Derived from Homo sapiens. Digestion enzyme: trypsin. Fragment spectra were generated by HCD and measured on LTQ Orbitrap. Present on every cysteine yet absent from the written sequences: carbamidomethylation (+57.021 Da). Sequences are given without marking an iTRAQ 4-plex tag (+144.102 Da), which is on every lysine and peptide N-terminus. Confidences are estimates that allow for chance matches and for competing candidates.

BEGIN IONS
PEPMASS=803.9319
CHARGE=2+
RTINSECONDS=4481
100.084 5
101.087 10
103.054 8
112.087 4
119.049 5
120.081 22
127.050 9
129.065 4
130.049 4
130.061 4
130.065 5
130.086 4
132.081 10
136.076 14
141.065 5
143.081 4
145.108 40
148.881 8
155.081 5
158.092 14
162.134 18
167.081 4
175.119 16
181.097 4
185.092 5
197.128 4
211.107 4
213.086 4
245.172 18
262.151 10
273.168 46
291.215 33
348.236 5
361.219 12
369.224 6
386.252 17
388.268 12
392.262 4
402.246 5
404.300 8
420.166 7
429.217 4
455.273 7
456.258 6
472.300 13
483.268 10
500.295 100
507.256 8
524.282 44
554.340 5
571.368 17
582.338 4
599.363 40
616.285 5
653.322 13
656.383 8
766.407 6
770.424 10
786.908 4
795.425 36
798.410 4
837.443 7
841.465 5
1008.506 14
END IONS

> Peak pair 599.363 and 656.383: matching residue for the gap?
The residue mass of glycine (G) is 57.021, which matches the gap of 57.020.

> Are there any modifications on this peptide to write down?
No modification to report.

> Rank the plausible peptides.
- QINVGNALEYVSR (very strong, 99%)

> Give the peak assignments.
112.09 [Imm-R-NH3], 136.08 [Imm-Y], 145.11 [intact tag], 158.09 [y1-NH3], 175.12 [y1], 245.17 [a1], 262.15 [y2], 273.17 [b1], 361.22 [y3], 369.22 [b2-NH3], 386.25 [b2], 472.30 [a3], 483.27 [b3-NH3], 500.30 [b3], 507.26 [y4-NH3], 524.28 [y4], 571.37 [a4], 582.34 [b4-NH3], 599.36 [b4], 653.32 [y5], 656.38 [b5], 766.41 [y6], 770.42 [b6], 795.43 [p-NH3++], 837.44 [y7], 841.47 [b7], 1008.51 [y9]

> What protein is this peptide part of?
Collagen alpha-3(VI) chain (COL6A3, P12111), residues 1309 to 1321.

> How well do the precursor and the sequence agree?
Error -6.5 ppm vs. calculated m/z 803.9371.